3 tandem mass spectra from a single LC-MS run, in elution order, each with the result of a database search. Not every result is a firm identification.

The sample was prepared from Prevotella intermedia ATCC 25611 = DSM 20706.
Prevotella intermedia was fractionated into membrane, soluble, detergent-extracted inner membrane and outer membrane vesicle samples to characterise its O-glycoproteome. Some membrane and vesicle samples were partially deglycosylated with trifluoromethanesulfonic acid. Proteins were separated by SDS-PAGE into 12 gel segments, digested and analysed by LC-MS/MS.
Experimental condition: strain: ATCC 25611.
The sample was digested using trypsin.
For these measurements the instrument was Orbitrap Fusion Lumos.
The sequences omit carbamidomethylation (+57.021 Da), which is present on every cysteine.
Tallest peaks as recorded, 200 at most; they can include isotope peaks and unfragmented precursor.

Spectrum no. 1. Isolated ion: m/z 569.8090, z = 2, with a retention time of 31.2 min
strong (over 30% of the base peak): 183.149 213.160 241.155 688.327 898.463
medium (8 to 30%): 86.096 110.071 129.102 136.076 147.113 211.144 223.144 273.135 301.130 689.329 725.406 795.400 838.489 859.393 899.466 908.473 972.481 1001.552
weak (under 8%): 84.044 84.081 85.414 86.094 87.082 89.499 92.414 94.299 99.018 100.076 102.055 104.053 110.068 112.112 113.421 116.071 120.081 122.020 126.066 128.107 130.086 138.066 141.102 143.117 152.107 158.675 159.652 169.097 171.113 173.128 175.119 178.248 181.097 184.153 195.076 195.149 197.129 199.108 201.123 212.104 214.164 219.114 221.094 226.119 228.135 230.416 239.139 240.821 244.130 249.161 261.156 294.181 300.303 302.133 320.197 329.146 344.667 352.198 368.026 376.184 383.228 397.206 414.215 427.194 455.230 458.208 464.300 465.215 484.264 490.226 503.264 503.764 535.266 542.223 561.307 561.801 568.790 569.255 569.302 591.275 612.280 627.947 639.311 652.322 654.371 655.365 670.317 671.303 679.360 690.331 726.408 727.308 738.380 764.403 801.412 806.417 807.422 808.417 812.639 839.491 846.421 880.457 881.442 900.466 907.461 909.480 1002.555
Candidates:
1) HYLAGIHATR (80%)
Fragment annotation:
| m/z | ion |
|---|---|
| 175.119 | y1 |
| 484.264 | y4 |
| 654.371 | y6 |
| 725.406 | y7 |
| 838.489 | y8 |
| 1001.552 | y9 |
| 301.130 | b2 |
| 414.215 | b3 |
| 273.135 | a2 |
| 86.096 | L/I immonium |
| 110.071 | H immonium |
| 136.076 | Y immonium |
| 302.133 | b2+i |
| 726.408 | y7+i |
| 839.491 | y8+i |
| 1002.555 | y9+i |

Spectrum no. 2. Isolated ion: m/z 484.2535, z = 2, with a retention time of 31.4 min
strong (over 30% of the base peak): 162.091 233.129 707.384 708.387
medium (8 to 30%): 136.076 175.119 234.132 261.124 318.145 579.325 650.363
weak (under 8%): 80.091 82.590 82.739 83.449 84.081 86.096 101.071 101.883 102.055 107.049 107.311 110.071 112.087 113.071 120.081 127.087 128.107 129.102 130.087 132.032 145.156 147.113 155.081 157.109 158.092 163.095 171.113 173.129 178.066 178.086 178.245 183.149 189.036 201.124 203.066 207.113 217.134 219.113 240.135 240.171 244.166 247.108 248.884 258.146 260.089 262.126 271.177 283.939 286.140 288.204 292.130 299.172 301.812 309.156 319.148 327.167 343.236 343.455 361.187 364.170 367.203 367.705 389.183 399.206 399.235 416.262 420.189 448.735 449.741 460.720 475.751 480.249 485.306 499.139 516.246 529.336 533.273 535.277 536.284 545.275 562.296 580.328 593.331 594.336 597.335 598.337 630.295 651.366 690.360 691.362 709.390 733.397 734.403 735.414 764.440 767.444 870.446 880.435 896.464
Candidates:
1) [+26.0157]-AYGAYQLR (75%)
Fragment annotation:
| m/z | ion |
|---|---|
| 175.119 | y1 |
| 288.204 | y2 |
| 416.262 | y3 |
| 579.325 | y4 |
| 650.363 | y5 |
| 707.384 | y6 |
| 870.446 | y7 |
| 261.124 | b2 |
| 318.145 | b3 |
| 389.183 | b4 |
| 157.109 | y1-H2O |
| 158.092 | y1-NH3 |
| 271.177 | y2-NH3 |
| 399.235 | y3-NH3 |
| 562.296 | y4-NH3 |
| 690.360 | y6-NH3 |
| 233.129 | a2 |
| 361.187 | a4 |
| 292.130 | internal YQ |
| 420.189 | internal GAYQ |
| 86.096 | L/I immonium |
| 101.071 | Q immonium |
| 112.087 | R-NH3 immonium |
| 136.076 | Y immonium |
| 234.132 | a2+i |
| 262.126 | b2+i |
| 319.148 | b3+i |
| 580.328 | y4+i |
| 651.366 | y5+i |
| 691.362 | y6-NH3+i |
| 708.387 | y6+i |
| 709.390 | y6+2i |

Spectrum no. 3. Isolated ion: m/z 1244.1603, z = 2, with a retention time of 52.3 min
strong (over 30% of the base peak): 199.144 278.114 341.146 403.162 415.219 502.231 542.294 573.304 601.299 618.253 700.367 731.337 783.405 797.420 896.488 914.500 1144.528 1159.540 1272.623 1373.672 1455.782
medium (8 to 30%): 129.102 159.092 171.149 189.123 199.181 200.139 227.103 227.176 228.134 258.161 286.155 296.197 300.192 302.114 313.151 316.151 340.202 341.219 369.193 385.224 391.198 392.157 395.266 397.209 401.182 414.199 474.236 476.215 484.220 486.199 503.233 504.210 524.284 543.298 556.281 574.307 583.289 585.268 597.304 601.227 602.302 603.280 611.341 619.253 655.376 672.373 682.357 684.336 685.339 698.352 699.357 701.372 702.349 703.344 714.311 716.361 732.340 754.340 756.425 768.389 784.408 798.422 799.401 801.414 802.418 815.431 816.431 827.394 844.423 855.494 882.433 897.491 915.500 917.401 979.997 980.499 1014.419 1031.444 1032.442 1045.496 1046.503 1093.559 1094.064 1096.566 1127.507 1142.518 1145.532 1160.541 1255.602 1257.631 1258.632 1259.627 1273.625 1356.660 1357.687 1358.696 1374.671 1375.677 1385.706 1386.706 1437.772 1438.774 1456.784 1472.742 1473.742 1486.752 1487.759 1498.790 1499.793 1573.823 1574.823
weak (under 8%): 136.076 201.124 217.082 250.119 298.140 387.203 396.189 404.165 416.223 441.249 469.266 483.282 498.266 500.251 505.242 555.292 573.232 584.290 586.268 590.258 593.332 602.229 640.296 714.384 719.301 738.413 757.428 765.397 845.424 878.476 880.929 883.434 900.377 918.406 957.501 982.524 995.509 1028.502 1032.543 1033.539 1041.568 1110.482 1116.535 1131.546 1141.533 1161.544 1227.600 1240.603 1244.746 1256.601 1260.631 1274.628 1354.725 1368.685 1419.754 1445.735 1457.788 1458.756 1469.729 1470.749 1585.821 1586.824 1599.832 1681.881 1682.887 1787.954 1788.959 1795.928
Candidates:
1) VVTDWVTIKPNTTPENYNILIG (99%)
Mods: none | Specificity: one end was not made by the enzyme
Fragment annotation:
| m/z | ion |
|---|---|
| 189.123 | y2 |
| 1032.543 | y9 |
| 1445.735 | y13 |
| 1573.823 | y14 |
| 1787.954 | y16 |
| 199.144 | b2 |
| 300.192 | b3 |
| 415.219 | b4 |
| 601.299 | b5 |
| 700.367 | b6 |
| 801.414 | b7 |
| 914.500 | b8 |
| 1455.782 | b13 |
| 1681.881 | b15 |
| 1795.928 | b16 |
| 979.997 | b17^2 |
| 1093.559 | b19^2 |
| 397.209 | b4-H2O |
| 583.289 | b5-H2O |
| 682.357 | b6-H2O |
| 783.405 | b7-H2O |
| 896.488 | b8-H2O |
| 1437.772 | b13-H2O |
| 1028.502 | b18-NH3^2 |
| 171.149 | a2 |
| 573.304 | a5 |
| 672.373 | a6 |
| 298.140 | internal VTD-H2O |
| 313.151 | internal PNT |
| 316.151 | internal VTD |
| 341.146 | internal PEN |
| 341.219 | internal NIL |
| 369.193 | internal WVT-H2O |
| 387.203 | internal WVT |
| 391.198 | internal YNI |
| 392.157 | internal NYN |
| 401.182 | internal DWV |
| 403.162 | internal TDW |
| 414.199 | internal PNTT |
| 441.249 | internal KPNT |
| 502.231 | internal VTDW |
| 504.210 | internal PENY |
| 505.242 | internal NYNI |
| 618.253 | internal PENYN |
| 640.296 | internal PNTTPE |
| 731.337 | internal PENYNI |
| 136.076 | Y immonium |
| 159.092 | W immonium |
| 404.165 | internal TDW+i |
| 416.223 | b4+i |
| 503.233 | internal VTDW+i |
| 574.307 | a5+i |
| 584.290 | b5-H2O+i |
| 602.302 | b5+i |
| 619.253 | internal PENYN+i |
| 701.372 | b6+i |
| 732.340 | internal PENYNI+i |
| 784.408 | b7-H2O+i |
| 802.418 | b7+i |
| 897.491 | b8-H2O+i |
| 915.500 | b8+i |
| 980.499 | b17^2+i |
| 1033.539 | y9+i |
| 1094.064 | b19^2+i |
| 1438.774 | b13-H2O+i |
| 1456.784 | b13+i |
| 1457.788 | b13+2i |
| 1574.823 | y14+i |
| 1682.887 | b15+i |
| 1788.959 | y16+i |